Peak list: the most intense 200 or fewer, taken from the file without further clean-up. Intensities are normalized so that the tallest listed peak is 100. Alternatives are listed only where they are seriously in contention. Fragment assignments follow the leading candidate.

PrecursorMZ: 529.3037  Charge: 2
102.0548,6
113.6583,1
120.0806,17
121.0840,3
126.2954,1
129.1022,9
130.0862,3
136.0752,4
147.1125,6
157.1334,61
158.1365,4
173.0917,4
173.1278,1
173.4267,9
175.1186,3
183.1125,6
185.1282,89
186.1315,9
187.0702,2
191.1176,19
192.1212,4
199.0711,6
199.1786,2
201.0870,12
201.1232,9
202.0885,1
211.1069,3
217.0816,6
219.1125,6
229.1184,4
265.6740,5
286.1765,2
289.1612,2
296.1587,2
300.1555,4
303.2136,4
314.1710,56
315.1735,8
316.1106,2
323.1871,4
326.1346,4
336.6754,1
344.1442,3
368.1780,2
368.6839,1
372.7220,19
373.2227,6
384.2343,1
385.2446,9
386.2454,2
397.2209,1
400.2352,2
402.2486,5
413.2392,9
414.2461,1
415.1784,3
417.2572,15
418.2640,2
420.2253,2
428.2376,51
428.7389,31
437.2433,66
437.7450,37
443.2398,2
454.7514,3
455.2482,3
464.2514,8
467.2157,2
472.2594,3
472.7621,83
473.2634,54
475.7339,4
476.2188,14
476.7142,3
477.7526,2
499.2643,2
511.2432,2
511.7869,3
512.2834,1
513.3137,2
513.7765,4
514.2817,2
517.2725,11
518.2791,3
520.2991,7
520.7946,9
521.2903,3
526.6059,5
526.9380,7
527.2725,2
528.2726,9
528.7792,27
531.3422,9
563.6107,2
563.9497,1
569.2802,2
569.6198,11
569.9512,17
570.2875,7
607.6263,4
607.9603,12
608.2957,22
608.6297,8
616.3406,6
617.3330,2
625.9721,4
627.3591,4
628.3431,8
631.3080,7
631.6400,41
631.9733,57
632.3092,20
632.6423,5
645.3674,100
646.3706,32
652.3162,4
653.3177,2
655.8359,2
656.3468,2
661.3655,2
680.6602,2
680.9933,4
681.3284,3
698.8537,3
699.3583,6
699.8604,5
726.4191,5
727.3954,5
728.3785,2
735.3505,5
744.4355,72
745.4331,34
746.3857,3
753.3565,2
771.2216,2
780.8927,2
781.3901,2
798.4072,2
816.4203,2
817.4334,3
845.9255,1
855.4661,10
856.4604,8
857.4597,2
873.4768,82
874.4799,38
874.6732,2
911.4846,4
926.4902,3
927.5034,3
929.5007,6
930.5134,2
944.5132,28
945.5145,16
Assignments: imm(E) at 102.0548, y(1)-H2O at 129.1022, y(1)-NH3 at 130.0862, y(1) at 147.1125, a(2) at 157.1334, a(2) isotope at 158.1365, int. AE-CO at 173.0917, b(2) at 185.1282, b(2) isotope at 186.1315, int. AE at 201.0870, int. EV-CO at 201.1232, int. AE isotope at 202.0885, int. EV-H2O at 211.1069, int. EV at 229.1184, y(4)++ at 265.6740, a(3) at 286.1765, b(3)-H2O at 296.1587, int. AEV at 300.1555, y(2) at 303.2136, b(3) at 314.1710, b(3) isotope at 315.1735, y(5)++ at 323.1871, int. EVD-H2O at 326.1346, int. EVD at 344.1442, y(6)++ at 372.7220, y(6)++ isotope at 373.2227, int. LNR at 384.2343, a(4) at 385.2446, a(4) isotope at 386.2454, b(4) at 413.2392, b(4) isotope at 414.2461, y(3) at 417.2572, y(3) isotope at 418.2640, y(7)-H2O++ at 428.2376, y(7)-H2O++ isotope at 428.7389, y(7)++ at 437.2433, y(7)++ isotope at 437.7450, y(8)-NH3++ at 464.2514, y(8)++ at 472.7621, y(8)++ isotope at 473.2634, int. DLNR at 499.2643, y(4)-NH3 at 513.3137, parent-H2O++ at 520.2991, parent-NH3++ at 520.7946, y(5)-H2O at 627.3591, y(5)-NH3 at 628.3431, y(5) at 645.3674, y(5) isotope at 646.3706, y(6)-H2O at 726.4191, y(6) at 744.4355, y(6) isotope at 745.4331, y(7)-H2O at 855.4661, y(7) at 873.4768, y(7) isotope at 874.4799, y(8) at 944.5132, y(8) isotope at 945.5145
Shortlist: {"LAEVDLNRK": 0.99}
Modifications: none
Formula: C45H80N14O15
Explained intensity: 68%
Observed mass: 1056.593 Da
Order not fixed by the main ion series: none

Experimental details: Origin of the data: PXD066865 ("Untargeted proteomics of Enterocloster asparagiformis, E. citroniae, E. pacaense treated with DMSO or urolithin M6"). Anaerobic cultures treated 4 h with 50 µM urolithin M6 or DMSO; cells pelleted, PBS-washed, sonicated in Tris/NaCl lysis buffer with protease inhibitors; soluble proteins analysed by untargeted LC-MS/MS on an Orbitrap Fusion. Sample conditions: material: cell lysate; treatment: vehicle (DMSO); time: 4 h. Proteins were digested with trypsin. Acquisition was done on Orbitrap Fusion.